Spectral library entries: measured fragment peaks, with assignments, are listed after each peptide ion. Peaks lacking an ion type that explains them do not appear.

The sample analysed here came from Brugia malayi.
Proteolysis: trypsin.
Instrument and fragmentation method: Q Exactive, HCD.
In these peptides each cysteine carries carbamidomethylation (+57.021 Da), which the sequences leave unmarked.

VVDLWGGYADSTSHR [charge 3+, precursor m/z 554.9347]
110.072  46 [imm(H)]
136.076  100 [imm(Y)]
158.092  11 [y1-NH3]
159.092  94 [imm(W)]
171.149  61 [a2]
175.119  28 [y1]
199.144  20 [b2]
225.098  12 [int SH]
314.171  21 [b3]
587.289  20 [y5]
610.260  9 [y11-NH3(2+)]
618.772  17 [y11(2+)]
702.315  14 [y6]
732.828  18 [y13(2+)]
773.353  16 [y7]
993.439  9 [y9]
1050.460  21 [y10]
Est. probability: 99%

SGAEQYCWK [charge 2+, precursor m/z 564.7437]
101.071  31 [imm(Q)]
102.055  27 [imm(E)]
117.066  38 [a2]
127.050  13 [b2-H2O]
129.066  29 [int GA]
129.102  38 [y1-H2O]
130.086  32 [y1-NH3]
133.043  21 [imm(C(cam))]
136.075  100 [imm(Y)]
145.060  100 [b2]
147.112  36 [y1]
159.091  36 [imm(W)]
173.092  19 [int AE-CO]
201.087  17 [int AE]
216.097  30 [b3]
240.097  17 [int EQ-H2O]
258.107  14 [int EQ]
324.100  12 [int YC]
333.191  38 [y2]
493.221  38 [y3]
656.285  37 [y4]
767.315  15 [y5-NH3]
784.342  28 [y5]
913.384  24 [y6]
Est. probability: 99%

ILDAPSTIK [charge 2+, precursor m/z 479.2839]
129.102  28 [y1-H2O]
130.086  17 [y1-NH3]
147.112  25 [y1]
167.081  21 [int PS-H2O]
185.091  13 [int PS]
199.180  87 [a2]
227.174  23 [b2]
229.117  12 [int LD]
260.196  16 [y2]
268.128  42 [int PST-H2O]
286.138  14 [int PST]
342.201  9 [b3]
357.175  70 [int APST]
361.243  7 [y3]
545.328  37 [y5]
616.364  25 [y6]
731.390  100 [y7]
844.474  29 [y8]
Est. probability: 99%

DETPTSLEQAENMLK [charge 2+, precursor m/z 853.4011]
102.055  11 [imm(E)]
129.102  21 [y1-H2O]
130.086  17 [y1-NH3]
147.112  30 [y1]
171.112  31 [int TP-CO]
173.128  33 [int SL-CO]
181.096  23 [int TP-H2O]
199.107  18 [int TP]
201.123  21 [int SL]
217.081  71 [a2]
244.092  13 [int EN]
245.076  70 [b2]
260.196  16 [y2]
315.129  10 [int AEN]
346.123  16 [b3]
391.235  10 [y3]
505.278  14 [y4]
634.322  12 [y5]
680.840  100 [y12(2+)]
705.357  18 [y6]
731.363  26 [y13(2+)]
833.417  15 [y7]
844.391  21 [precursor-H2O(2+)]
962.457  34 [y8]
1075.540  13 [y9]
1162.572  24 [y10]
1360.674  29 [y12]
Est. probability: 99%

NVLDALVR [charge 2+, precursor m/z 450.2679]
112.087  3 [imm(R-NH3)]
157.133  6 [int AL-CO]
158.092  9 [y1-NH3]
159.076  2 [int DA-CO]
175.118  35 [y1]
185.127  5 [int AL]
185.164  8 [int VL-CO]
186.123  100 [a2]
187.070  6 [int DA]
201.122  6 [int LD-CO]
213.159  4 [int VL]
214.118  20 [b2]
229.117  20 [int LD]
257.159  11 [y2-NH3]
274.186  6 [y2]
300.154  24 [int LDA]
327.201  3 [b3]
370.243  2 [y3-NH3]
387.269  4 [y3]
399.223  2 [int VLDA]
458.306  48 [y4]
573.332  34 [y5]
686.416  74 [y6]
Est. probability: 99%